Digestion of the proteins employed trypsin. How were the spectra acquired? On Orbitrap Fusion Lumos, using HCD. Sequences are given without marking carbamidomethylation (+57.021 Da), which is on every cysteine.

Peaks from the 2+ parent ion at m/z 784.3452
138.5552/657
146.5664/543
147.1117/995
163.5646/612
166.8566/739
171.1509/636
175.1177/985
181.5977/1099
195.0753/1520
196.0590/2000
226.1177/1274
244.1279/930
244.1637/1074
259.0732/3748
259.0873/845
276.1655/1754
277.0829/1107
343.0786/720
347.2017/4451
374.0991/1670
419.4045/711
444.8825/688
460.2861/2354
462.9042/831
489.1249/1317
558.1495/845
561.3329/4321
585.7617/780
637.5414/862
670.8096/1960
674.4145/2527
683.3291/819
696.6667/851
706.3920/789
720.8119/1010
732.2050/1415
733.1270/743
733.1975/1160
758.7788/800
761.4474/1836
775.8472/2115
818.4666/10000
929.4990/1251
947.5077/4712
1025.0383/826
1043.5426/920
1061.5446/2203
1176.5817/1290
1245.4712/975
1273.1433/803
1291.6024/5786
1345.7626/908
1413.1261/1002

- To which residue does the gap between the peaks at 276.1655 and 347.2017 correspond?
  A gap of 71.0362 fits alanine (A), residue mass 71.0371.

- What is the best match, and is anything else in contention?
  EM[Oxidation]DDNEGSLTLATR
ID confidence: high, 99%

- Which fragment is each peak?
  175.1177 [y1], 276.1655 [y2], 347.2017 [y3], 460.2861 [y4], 561.3329 [y5], 674.4145 [y6], 761.4474 [y7], 818.4666 [y8], 947.5077 [y9], 1061.5446 [y10], 1176.5817 [y11], 1291.6024 [y12], 277.0829 [b2], 929.4990 [y9-H2O], 1043.5426 [y10-H2O], 259.0732 [b2-H2O], 374.0991 [b3-H2O], 489.1249 [b4-H2O], 732.2050 [b6-H2O], 733.1975 [b6-NH3]

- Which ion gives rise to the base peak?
  The signal at m/z 818.4666 is annotated y8: the last 8 residues (GSLTLATR), charge 1+.

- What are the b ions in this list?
  b2.

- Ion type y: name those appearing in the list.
  y1, y2, y3, y4, y5, y6, y7, y8, y9, y10, y11 and y12.

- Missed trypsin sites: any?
  No site was missed.